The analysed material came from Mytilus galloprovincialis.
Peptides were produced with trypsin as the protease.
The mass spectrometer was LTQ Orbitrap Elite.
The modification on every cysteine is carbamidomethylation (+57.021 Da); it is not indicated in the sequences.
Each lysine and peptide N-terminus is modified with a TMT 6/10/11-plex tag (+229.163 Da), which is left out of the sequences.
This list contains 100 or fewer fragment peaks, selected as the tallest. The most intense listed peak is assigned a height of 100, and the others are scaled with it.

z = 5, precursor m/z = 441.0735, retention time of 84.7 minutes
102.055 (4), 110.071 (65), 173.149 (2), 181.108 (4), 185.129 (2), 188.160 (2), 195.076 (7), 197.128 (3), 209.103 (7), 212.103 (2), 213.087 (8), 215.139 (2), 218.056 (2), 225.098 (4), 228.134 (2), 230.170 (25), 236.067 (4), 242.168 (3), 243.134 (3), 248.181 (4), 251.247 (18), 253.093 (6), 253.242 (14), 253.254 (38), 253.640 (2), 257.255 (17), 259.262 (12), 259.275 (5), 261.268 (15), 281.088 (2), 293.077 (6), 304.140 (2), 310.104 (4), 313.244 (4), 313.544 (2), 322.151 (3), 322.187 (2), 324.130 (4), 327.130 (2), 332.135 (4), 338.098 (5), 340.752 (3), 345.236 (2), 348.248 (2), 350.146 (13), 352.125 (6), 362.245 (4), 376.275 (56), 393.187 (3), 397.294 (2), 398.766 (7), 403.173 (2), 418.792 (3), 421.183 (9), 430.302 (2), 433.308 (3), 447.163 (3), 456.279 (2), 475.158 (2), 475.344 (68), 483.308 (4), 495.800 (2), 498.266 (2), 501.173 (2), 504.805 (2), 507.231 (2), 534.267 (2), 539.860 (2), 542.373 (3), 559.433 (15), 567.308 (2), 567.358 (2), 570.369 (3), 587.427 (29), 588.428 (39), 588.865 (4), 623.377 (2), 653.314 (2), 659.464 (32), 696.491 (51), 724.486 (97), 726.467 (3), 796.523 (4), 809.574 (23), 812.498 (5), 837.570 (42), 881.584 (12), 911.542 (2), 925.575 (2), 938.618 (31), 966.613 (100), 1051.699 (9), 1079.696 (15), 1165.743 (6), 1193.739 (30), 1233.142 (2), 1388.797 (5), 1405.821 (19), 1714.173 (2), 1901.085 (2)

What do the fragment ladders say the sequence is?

The neutral mass calculated from the precursor m/z 441.0735 and charge 5+ is 2200.331 Da.

Beginning at water plus a proton (19.018), read the y ions from the C-terminus:
y1 376.275: +357.257 = K(+229.16)
y2 475.344: +99.069 = V
y3 588.428: +113.084 = L/I
y4 659.464: +71.036 = A
y5 796.523: +137.059 = H
y6 911.542: +115.019 = D
From the end of the y ladder to the whole peptide (MH+): 1289.80 = a stretch that the mass alone does not identify

Reading the b ions from the N-terminus, with a proton (1.007) as the start:
b1 587.427: +586.420 = K(+229.16) with the terminal +229.16
b2 724.486: +137.059 = H
b3 837.570: +113.084 = L/I
b4 966.613: +129.043 = E
b5 1079.696: +113.083 = L/I
b6 1193.739: +114.043 = N
b8 1405.821: +212.082 = a mass that would fit D + P

Between the cleavages of b 1193.739 and y 911.542, by the precursor mass: 97.06 = P

Calculated mass 2200.330 Da; matched peptide KHLEINPDHAIVK. Telling L from I takes more than these masses.

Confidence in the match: 0.99
Fragment matches:
immonium E	102.055
immonium H	110.071
int(HA-CO)	181.108
int(AI)	185.129
int(HA)	209.103
int(NP)	212.103
int(PD)	213.087
int(LE-CO)	215.139
int(DH-CO)	225.098
int(IN)	228.134
cleaved tag	230.170
b2+++	242.168
int(LE)	243.134
int(DH)	253.093
int(HAI)	322.187
int(DHA)	324.130
int(NPD)	327.130
int(PDH)	350.146
y1+	376.275
y5++	398.766
int(PDHA)	421.183
y6++	456.279
y2+	475.344
y7-H2O++	495.800
y7++	504.805
int(PDHAI)	534.267
a1+	559.433
b1+	587.427
y3+	588.428
b6-NH3++	588.865
y4+	659.464
a2+	696.491
b2+	724.486
y5+	796.523
a3+	809.574
b3+	837.570
y6+	911.542
a4+	938.618
b4+	966.613
a5+	1051.699
b5+	1079.696
a6+	1165.743
b6+	1193.739
b8-NH3+	1388.797
b8+	1405.821